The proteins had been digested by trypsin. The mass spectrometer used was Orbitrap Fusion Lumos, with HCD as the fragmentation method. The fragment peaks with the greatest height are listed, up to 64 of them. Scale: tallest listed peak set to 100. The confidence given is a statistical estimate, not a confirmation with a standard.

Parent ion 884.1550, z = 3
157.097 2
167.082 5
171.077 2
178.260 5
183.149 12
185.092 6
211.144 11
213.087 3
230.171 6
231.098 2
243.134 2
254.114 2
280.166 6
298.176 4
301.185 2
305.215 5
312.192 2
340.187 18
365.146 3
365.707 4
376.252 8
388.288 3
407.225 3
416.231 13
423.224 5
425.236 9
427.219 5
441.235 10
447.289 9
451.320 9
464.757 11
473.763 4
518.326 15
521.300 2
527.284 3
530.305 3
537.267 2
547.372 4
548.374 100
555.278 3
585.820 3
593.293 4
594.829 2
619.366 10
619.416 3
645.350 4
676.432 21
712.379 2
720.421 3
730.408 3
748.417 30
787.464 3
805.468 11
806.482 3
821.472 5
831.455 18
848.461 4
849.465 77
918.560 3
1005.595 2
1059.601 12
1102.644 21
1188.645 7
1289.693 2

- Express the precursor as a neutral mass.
  Taking the proton mass 1.00728 off the m/z and then multiplying by 3 gives 2649.443 Da.

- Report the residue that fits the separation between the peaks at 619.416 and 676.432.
  Observed difference: 57.016. Matching residue: glycine (G). Residue mass: 57.021.

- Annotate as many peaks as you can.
  - 451.320: y1
- 548.374: y2
- 619.416: y3
- 676.432: y4
- 805.468: y5
- 918.560: y6
- 1005.595: y7
- 1102.644: y8
- 376.252: b1
- 447.289: b2
- 518.326: b3
- 748.417: b5
- 849.465: b6
- 1059.601: b8
- 1188.645: b9
- 1289.693: b10
- 787.464: y5-H2O
- 730.408: b5-H2O
- 831.455: b6-H2O
- 720.421: a5
- 821.472: a6
- 157.097: PS-CO internal
- 167.082: PS-H2O internal
- 183.149: PI-CO internal
- 185.092: PS internal
- 211.144: PI internal
- 213.087: TE-H2O internal
- 231.098: TE internal
- 243.134: IE internal
- 280.166: PSL-H2O internal
- 298.176: PSL internal
- 312.192: TPI internal
- 340.187: PIE internal
- 427.219: PSLE internal
- 441.235: ETPI internal
- 555.278: PSLEGA internal
- 305.215: cleaved tag

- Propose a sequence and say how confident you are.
  [TMTpro]-AAATETPIETSTAPSLEGAPK[TMTpro]
Confidence in the match: 0.99

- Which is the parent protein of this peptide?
  Nascent polypeptide-associated complex subunit alpha, muscle-specific form (Naca, P70670), residues 1681 to 1701.

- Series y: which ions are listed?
  y1, y2, y3, y4, y5, y6, y7 and y8.